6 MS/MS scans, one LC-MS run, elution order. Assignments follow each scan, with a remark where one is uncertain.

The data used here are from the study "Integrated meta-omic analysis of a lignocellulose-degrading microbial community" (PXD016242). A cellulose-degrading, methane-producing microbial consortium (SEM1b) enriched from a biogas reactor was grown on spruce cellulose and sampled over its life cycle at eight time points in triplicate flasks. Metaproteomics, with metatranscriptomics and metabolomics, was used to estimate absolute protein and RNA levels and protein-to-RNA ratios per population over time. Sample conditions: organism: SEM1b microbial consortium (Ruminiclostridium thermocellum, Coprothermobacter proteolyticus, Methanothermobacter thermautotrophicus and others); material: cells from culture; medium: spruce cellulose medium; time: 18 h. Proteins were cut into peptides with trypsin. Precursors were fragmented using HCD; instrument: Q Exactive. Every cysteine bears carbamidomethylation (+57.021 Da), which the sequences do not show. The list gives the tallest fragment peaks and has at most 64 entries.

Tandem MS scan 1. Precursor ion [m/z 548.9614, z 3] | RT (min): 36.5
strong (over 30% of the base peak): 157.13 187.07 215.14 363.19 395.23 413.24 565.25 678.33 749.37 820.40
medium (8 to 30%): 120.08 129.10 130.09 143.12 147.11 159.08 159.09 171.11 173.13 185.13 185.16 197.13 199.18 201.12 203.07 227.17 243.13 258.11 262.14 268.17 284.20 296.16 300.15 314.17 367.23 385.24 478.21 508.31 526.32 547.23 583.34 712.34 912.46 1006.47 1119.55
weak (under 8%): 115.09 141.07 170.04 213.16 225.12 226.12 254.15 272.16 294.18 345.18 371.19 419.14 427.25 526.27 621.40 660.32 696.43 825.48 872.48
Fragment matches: no ion series assigned
Match: no peptide assigned

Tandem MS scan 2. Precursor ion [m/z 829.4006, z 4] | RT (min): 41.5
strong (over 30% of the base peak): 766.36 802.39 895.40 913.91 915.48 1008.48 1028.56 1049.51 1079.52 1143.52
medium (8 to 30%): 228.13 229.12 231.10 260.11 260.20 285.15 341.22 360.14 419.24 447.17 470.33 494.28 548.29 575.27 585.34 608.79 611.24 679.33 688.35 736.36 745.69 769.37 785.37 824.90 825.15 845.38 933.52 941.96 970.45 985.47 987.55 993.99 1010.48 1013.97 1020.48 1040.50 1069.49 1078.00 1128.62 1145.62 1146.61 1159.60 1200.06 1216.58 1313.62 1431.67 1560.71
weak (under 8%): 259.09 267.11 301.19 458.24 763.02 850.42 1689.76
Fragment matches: [(419.24, "y3"), (548.29, "y4"), (679.33, "y5"), (766.36, "y6"), (895.40, "y7"), (1008.48, "y8"), (1079.52, "y9"), (1216.58, "y10"), (608.79, "y10++"), (1431.67, "y12"), (1560.71, "y13"), (1689.76, "y14"), (845.38, "y14++"), (913.91, "y15++"), (970.45, "y16++"), (1013.97, "y17++"), (1078.00, "y18++"), (1143.52, "y19++"), (1200.06, "y20++"), (1313.62, "y22++"), (575.27, "b5"), (688.35, "b6"), (802.39, "b7"), (915.48, "b8"), (458.24, "b8++"), (1028.56, "b9"), (1159.60, "b10"), (941.96, "b16++"), (985.47, "b17++"), (1049.51, "b18++"), (745.69, "b19+++"), (769.37, "b20+++"), (1069.49, "y18-NH3++"), (785.37, "b7-NH3"), (1040.50, "b18-H2O++"), (824.90, "prec-NH3++++"), (228.13, "int IN"), (231.10, "int TE"), (259.09, "int EE"), (260.11, "int MQ"), (267.11, "int HE"), (341.22, "int INI"), (360.14, "int TEE"), (447.17, "int STEE"), (825.15, "prec-NH3++++ M+1")]
Match: KSTEEINILMQSIHEESQHAIESMEIMR selected as M+1 [almost certain]
Intensity explained: 82%
Backbone bonds with an ion: 21 of 27
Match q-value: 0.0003

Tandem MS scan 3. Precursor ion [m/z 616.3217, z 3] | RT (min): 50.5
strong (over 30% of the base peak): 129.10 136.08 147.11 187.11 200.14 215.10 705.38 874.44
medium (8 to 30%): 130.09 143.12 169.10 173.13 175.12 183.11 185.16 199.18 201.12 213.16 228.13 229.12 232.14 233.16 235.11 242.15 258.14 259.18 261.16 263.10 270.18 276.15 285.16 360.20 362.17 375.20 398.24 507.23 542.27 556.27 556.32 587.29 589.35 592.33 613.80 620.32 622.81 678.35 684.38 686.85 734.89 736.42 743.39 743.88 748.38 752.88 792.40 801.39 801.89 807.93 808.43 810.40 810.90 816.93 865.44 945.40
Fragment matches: [(147.11, "y1"), (276.15, "y2"), (589.35, "y5"), (736.42, "y6"), (622.81, "y10++"), (686.85, "y11++"), (743.39, "y12++"), (816.93, "y13++"), (874.44, "y14++"), (215.10, "b2"), (362.17, "b3"), (556.27, "b9++"), (129.10, "y1-H2O"), (130.09, "y1-NH3"), (258.14, "y2-H2O"), (360.20, "y6-NH3++"), (613.80, "y10-H2O++"), (734.89, "y12-NH3++"), (807.93, "y13-H2O++"), (865.44, "y14-H2O++"), (187.11, "a2"), (808.43, "y13-H2O++ M+1")]
Match: VDFIKEDLIFSLLEK with a calcium ion in place of two protons (+37.947 Da) (unlocalised) [highly likely]

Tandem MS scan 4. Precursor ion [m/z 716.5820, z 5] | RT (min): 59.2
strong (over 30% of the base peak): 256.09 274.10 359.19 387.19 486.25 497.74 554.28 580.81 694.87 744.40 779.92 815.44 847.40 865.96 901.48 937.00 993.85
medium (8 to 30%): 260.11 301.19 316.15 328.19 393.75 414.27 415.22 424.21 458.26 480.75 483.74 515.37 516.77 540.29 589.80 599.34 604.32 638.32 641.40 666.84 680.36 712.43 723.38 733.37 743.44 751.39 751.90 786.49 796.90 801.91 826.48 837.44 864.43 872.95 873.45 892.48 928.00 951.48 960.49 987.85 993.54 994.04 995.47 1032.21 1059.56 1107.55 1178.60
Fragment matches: [(515.37, "y4"), (786.49, "y6"), (393.75, "y6++"), (580.81, "y9++"), (638.32, "y10++"), (694.87, "y11++"), (744.40, "y12++"), (779.92, "y13++"), (815.44, "y14++"), (865.96, "y15++"), (901.48, "y16++"), (937.00, "y17++"), (993.54, "y18++"), (993.85, "y27+++"), (274.10, "b3"), (387.19, "b4"), (486.25, "b5"), (599.34, "b6"), (723.38, "b14++"), (796.90, "b15++"), (892.48, "y16-H2O++"), (928.00, "y17-H2O++"), (256.09, "b3-H2O"), (359.19, "a4"), (458.26, "a5"), (260.11, "int CV"), (316.15, "int SDI"), (328.19, "int DIV"), (415.22, "int SDIV"), (604.32, "int PGVHNV"), (994.04, "y18++ M+1")]
Match: ASDIVIPGVHNVENFLAATAAVIDCVDRDVIRK selected as M+1 [almost certain]
Intensity explained: 68%
Backbone bonds with an ion: 17 of 32
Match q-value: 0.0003

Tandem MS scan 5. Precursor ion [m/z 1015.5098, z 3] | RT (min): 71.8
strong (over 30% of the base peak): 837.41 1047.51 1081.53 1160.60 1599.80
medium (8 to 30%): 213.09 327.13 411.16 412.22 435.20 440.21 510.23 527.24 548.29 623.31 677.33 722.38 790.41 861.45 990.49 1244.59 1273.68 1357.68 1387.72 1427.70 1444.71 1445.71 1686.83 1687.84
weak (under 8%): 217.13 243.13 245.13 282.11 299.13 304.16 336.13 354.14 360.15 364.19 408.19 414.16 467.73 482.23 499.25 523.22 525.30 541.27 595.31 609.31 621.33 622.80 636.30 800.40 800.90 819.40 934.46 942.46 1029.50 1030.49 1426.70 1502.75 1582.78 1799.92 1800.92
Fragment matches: [(304.16, "y2"), (435.20, "y3"), (548.29, "y4"), (677.33, "y5"), (790.41, "y6"), (861.45, "y7"), (1502.75, "y13"), (1599.80, "y14"), (800.40, "y14++"), (1686.83, "y15"), (1799.92, "y16"), (354.14, "b3"), (411.16, "b4"), (510.23, "b5"), (623.31, "b6"), (722.38, "b7"), (837.41, "b8"), (934.46, "b9"), (467.73, "b9++"), (1081.53, "b10"), (541.27, "b10++"), (1244.59, "b11"), (622.80, "b11++"), (1357.68, "b12"), (1444.71, "b13"), (621.33, "y11-H2O++"), (1582.78, "y14-NH3"), (336.13, "b3-H2O"), (819.40, "b8-H2O"), (1426.70, "b13-H2O"), (482.23, "a5"), (213.09, "int DP"), (217.13, "int PF-CO"), (243.13, "int LE"), (245.13, "int PF"), (360.15, "int DPF"), (364.19, "int YLS"), (408.19, "int PFY"), (523.22, "int DPFY"), (800.90, "y14++ M+1"), (1427.70, "b13-H2O M+1"), (1445.71, "b13 M+1"), (1687.84, "y15 M+1"), (1800.92, "y16 M+1")]
Match: SEHGVIVDPFYLSPENLIGDALELMER selected as M+1 [almost certain]
Intensity explained: 63%
Backbone bonds with an ion: 18 of 26
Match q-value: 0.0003

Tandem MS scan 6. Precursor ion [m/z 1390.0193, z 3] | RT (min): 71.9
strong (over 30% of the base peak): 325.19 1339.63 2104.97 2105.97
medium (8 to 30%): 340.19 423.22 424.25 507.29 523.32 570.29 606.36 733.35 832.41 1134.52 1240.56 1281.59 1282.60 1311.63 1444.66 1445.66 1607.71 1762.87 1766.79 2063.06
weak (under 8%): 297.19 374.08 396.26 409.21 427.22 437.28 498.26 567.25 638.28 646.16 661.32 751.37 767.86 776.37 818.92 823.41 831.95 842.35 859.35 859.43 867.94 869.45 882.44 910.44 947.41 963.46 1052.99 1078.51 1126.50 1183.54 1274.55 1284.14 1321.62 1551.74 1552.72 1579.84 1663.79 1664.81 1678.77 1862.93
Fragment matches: [(423.22, "y3"), (570.29, "y4"), (733.35, "y5"), (963.46, "y7"), (1134.52, "y9"), (1281.59, "y10"), (1444.66, "y11"), (1607.71, "y12"), (1678.77, "y13"), (2104.97, "y17"), (1052.99, "y17++"), (910.44, "b9"), (1183.54, "b12"), (1240.56, "b13"), (1339.63, "b14"), (832.41, "b17++"), (1762.87, "b18"), (1321.62, "b14-H2O"), (661.32, "b14-H2O++"), (823.41, "b17-H2O++"), (882.44, "a9"), (1311.63, "a14"), (325.19, "int PNL"), (340.19, "int PEL"), (424.25, "int VPNL"), (427.22, "int TVPE"), (498.26, "int PELSA"), (523.32, "int PNLVV"), (1282.60, "y10 M+1"), (1445.66, "y11 M+1"), (2105.97, "y17 M+1")]
Match: AMEGTVLAHTDGGVPNLVVTVPELSAYYFGNMVYFFEK selected as M+2 [highly likely]
Intensity explained: 75%
Backbone bonds with an ion: 16 of 37
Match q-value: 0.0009